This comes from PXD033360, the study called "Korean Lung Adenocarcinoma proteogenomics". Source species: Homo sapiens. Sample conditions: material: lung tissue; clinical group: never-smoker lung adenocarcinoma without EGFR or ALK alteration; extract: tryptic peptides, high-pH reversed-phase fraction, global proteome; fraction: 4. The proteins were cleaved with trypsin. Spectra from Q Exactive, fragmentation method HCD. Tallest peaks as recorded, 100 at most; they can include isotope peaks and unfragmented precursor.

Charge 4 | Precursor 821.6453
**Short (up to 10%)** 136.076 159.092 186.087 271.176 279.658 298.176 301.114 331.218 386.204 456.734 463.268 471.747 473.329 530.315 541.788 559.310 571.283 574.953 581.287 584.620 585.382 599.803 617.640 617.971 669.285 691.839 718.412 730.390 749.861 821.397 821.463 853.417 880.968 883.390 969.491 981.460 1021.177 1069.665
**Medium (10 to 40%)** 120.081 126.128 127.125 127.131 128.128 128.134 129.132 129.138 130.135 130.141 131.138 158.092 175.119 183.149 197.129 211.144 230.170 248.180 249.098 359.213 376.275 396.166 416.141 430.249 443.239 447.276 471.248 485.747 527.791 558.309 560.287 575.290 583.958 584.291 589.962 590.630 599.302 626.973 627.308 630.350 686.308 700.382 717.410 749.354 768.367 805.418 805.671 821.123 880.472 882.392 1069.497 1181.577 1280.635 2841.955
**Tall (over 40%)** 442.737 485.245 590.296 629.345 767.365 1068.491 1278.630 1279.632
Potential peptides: {"[+229.1629]-EAQAAM[+15.9949]EGLNGQDLM[+15.9949]GQPISVDWC[+57.0215]FVR": 0.90}
PTMs: a TMT 6/10/11-plex tag on the N-terminus, oxidation on M6, oxidation on M15 and carbamidomethylation on C24; Calculated mass: 3282.5311 Da; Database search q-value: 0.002; Source protein: RNA-binding protein 8A (RBM8A, Q9Y5S9); Residues: 126-152; Taxon: Homo sapiens; Stretches of unproven order: M6-Q17, C24-V26
Fragment annotation: immonium F 120.081; reporter ion 126.128; reporter ion 127.125; reporter ion 127.131; reporter ion 128.128; reporter ion 128.134; reporter ion 129.132; reporter ion 129.138; reporter ion 130.135; reporter ion 130.141; reporter ion 131.138; y1-NH3 158.092; immonium W 159.092; y1 175.119; whole tag 230.170; int(PIS) 298.176; int(GQD) 301.114; a1 331.218; b1 359.213; b2 430.249; a3 530.315; b3 558.309; b3 iso1 559.310; y4 581.287; b4 629.345; b4 iso1 630.350; b5 700.382; y5 767.365; y5 iso1 768.367; y14-H2O++ 853.417; y6 882.392; y6 iso1 883.390; y7 981.460; y8 1068.491; y8 iso1 1069.497; y9 1181.577; y10 1278.630; y10 iso1 1279.632; y10 iso2 1280.635